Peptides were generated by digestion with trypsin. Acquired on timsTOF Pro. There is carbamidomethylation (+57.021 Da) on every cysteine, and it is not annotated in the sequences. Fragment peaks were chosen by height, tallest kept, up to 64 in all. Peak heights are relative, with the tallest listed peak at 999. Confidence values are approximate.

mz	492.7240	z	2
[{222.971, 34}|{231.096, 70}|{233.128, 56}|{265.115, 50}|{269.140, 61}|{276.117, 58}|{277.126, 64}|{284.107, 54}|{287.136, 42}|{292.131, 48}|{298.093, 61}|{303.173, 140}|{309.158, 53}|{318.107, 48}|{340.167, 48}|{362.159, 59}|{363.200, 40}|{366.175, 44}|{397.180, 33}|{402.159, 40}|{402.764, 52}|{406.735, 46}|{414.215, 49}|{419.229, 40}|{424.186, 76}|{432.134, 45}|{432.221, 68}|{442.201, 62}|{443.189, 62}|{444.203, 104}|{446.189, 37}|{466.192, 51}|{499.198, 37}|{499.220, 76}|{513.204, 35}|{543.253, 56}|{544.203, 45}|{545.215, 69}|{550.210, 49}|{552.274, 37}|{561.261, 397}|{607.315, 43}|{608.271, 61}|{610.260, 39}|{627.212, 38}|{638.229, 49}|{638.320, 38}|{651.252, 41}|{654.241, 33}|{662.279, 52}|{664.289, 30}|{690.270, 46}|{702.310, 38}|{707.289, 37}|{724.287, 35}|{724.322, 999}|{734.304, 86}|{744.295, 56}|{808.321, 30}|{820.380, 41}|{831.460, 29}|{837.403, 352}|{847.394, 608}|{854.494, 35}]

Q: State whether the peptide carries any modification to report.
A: Yes, this peptide has oxidation on M1.

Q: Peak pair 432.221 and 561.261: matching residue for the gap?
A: Gap: 129.040 | Match: glutamate (E) | Residue mass: 129.043

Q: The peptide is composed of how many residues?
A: Peptide length = 7 residues.

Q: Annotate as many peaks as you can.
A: 303.17 (y2 +QR) | 432.22 (y3 +E) | 561.26 (y4 +E) | 724.32 (y5 +Y) | 837.40 (y6 +L) | 424.19 (b3 +M[+15.9949]LY) | 414.22 (y3-H2O) | 543.25 (y4-H2O) | 707.29 (y5-NH3) | 820.38 (y6-NH3) | 233.13 (a2) | 550.21 (int YEEQ)

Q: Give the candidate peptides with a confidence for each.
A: M[+15.9949]LYEEQR
Certainty: confident
Lower-ranked matches: n/a

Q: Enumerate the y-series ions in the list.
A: y2, y3, y4, y5 and y6.

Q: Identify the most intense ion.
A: The peak at m/z 724.322 is the ion y5, which here means the last 5 residues (YEEQR), charge 1+.

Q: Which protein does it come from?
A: Inter-alpha-trypsin inhibitor heavy chain H3 (LOC113055109, A0A6P6KX48, Carassius auratus), residues 381 to 387; number of other genes with the same peptide: 3.